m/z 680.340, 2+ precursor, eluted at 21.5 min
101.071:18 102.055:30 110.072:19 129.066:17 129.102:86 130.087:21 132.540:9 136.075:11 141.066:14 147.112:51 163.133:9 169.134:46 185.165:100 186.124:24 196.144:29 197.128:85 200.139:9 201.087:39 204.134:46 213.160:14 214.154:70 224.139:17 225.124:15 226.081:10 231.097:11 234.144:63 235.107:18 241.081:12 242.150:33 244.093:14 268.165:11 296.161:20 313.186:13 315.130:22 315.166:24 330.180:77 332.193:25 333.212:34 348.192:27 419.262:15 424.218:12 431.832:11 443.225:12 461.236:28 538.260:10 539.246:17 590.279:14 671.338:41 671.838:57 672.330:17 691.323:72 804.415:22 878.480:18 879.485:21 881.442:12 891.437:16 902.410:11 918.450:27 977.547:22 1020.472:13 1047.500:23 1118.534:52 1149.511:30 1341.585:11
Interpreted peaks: 147.11 [y1], 204.13 [y2], 332.19 [y3], 461.24 [y4], 590.28 [y5], 691.32 [y6], 804.42 [y7], 918.45 [y8], 1047.50 [y9], 1118.53 [y10], 242.15 [b2], 313.19 [b3], 129.10 [y1-H2O], 130.09 [y1-NH3], 186.12 [y2-H2O], 315.17 [y3-NH3], 443.23 [y4-H2O], 224.14 [b2-H2O], 225.12 [b2-NH3], 296.16 [b3-NH3], 424.22 [b4-H2O], 538.26 [b5-H2O], 539.25 [b5-NH3], 881.44 [b8-H2O], 101.07 [a1], 214.15 [a2], 671.34 [precursor-H2O++], 671.84 [precursor-NH3++], 201.09 [internal-AE], 226.08 [internal-EN-H2O], 231.10 [internal-TE], 244.09 [internal-EN], 315.13 [internal-AEN], 102.06 [imm(E)]
Peptide call: QLAENITEEQGK - 0.99
PTMs: none
Elemental formula: C56H94N16O23
Theoretical neutral mass: 1358.6678 Da
Intensity explained: 56%
Bonds covered: 10 of 11
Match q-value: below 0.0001
Protein: Probable methylmalonate-semialdehyde/malonate-semialdehyde dehydrogenase [acylating], mitochondrial (LOC103509607, A0A3Q0ITV5)
Measured neutral mass: 1358.665 Da
Order taken from the database: Q1-L2

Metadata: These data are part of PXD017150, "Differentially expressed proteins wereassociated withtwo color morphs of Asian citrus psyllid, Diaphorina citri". Species: Diaphorina citri. Whole psyllids cryoground, TCA/acetone precipitation, urea/TEAB resuspension, DTT reduction, MMTS alkylation, trypsin digestion, MCX SPE cleanup; LC-MS/MS on a Q Exactive. Proteolytic enzyme: trypsin. The measurements were made on Q Exactive.